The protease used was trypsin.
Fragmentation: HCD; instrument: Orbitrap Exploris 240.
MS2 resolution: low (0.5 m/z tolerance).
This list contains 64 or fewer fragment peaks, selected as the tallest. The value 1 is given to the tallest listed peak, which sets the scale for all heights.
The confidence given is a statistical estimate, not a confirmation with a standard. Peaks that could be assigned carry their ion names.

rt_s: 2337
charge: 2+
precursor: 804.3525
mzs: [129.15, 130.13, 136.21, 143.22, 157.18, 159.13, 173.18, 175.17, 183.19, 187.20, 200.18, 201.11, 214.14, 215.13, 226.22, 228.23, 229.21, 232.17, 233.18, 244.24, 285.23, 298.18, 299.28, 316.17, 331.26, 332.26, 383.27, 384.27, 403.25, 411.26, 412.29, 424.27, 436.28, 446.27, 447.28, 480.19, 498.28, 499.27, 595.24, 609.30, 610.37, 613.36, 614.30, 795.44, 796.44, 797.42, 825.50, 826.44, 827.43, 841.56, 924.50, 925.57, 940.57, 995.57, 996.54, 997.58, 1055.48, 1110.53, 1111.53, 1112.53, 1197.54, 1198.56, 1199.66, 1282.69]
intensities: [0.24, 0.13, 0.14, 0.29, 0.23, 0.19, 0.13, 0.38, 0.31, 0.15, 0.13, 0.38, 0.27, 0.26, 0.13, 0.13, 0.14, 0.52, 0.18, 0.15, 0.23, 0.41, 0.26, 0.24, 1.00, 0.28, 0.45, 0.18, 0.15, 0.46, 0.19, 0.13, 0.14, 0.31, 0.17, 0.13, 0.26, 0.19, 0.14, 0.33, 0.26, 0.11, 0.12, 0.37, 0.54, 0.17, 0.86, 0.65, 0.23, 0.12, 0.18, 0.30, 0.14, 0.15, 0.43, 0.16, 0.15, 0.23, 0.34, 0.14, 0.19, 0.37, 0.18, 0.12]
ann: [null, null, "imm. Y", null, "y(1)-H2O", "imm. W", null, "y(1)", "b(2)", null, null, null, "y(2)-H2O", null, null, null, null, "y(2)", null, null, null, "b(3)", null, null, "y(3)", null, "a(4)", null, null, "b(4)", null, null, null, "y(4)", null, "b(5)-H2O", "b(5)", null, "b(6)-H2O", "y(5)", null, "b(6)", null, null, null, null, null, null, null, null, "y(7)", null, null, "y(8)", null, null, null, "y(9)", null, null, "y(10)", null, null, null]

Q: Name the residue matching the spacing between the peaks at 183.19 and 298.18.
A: gap=114.99; residue=aspartate (D); residue mass=115.03

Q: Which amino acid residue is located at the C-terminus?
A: Arginine, symbol R.

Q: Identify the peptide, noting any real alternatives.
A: (-17.03)-QADLSDAEWYDVGR (0.99)

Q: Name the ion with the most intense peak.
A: m/z 331.26 corresponds to y(3), i.e. the last 3 residues (VGR), charge 1+.

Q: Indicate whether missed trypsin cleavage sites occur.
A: No missed sites.

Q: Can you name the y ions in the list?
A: y1, y2, y3, y4, y5, y7, y8, y9 and y10.